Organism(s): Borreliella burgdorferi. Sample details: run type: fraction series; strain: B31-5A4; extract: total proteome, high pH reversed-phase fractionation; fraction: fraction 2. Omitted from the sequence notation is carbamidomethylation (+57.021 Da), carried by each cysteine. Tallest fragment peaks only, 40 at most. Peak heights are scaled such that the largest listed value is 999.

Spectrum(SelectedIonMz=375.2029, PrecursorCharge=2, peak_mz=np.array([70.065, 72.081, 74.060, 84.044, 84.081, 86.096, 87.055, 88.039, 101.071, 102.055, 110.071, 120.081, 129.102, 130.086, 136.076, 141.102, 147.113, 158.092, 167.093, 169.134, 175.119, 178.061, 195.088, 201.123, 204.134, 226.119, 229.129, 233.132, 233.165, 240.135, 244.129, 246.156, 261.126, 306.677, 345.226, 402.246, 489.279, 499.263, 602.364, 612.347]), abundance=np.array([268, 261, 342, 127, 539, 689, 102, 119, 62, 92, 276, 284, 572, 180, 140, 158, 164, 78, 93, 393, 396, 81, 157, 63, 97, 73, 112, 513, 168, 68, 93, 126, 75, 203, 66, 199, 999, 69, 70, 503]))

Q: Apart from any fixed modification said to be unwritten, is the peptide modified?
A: Yes. What should be reported: oxidation on M1.

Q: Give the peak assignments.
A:
175.119	y1
246.156	y2
345.226	y3
402.246	y4
489.279	y5
602.364	y6
261.126	b2
158.092	y1-NH3
229.129	y2-NH3
233.132	a2
226.119	int. SGV-H2O
244.129	int. SGV
72.081	imm. V
86.096	imm. L/I

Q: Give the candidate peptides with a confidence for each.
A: M(+15.99)ISGVAR
Chance of being right: 99%

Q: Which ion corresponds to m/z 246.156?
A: You are looking at y2 at m/z 246.156, which corresponds to the last 2 residues (AR), charge 1+.

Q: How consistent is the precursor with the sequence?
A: +1.4 ppm, based on a calculated m/z of 375.2024.

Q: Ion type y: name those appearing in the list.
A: y1, y2, y3, y4, y5 and y6.